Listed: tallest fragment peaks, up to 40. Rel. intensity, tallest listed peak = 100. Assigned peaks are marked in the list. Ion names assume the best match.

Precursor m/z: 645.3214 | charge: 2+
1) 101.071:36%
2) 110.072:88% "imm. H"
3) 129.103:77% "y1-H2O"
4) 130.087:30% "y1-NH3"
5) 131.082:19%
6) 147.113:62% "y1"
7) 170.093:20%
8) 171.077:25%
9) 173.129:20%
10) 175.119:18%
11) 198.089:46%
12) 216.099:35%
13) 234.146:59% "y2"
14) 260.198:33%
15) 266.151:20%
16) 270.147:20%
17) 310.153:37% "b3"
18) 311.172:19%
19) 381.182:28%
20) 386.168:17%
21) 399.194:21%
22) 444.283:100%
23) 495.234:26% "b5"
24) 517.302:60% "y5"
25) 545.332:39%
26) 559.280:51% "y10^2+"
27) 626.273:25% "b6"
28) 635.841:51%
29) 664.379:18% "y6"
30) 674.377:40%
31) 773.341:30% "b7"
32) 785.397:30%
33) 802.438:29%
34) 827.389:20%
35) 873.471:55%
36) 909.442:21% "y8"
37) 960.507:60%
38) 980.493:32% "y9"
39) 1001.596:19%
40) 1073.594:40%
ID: ATHANMFPSVSK
Certainty: 0.99
Alternatives: none
Modifications: none
Molecular formula: C56H88N16O17S
Calculated mass: 1288.6234 Da
Matched intensity: 42%
Backbone bonds with an ion: 8 of 11
Protein: Homocitrate dehydratase, mitochondrial (ACO2, P39533)

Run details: The sample originates from Saccharomyces cerevisiae. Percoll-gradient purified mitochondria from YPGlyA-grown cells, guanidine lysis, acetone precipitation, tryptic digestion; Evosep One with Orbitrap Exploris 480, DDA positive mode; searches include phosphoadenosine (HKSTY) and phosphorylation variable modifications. Recorded for this sample: material: mitochondria; genotype: wild type; method: Orbitrap Exploris 480, DDA positive mode. Cleavage enzyme: trypsin. The fragmentation method was HCD.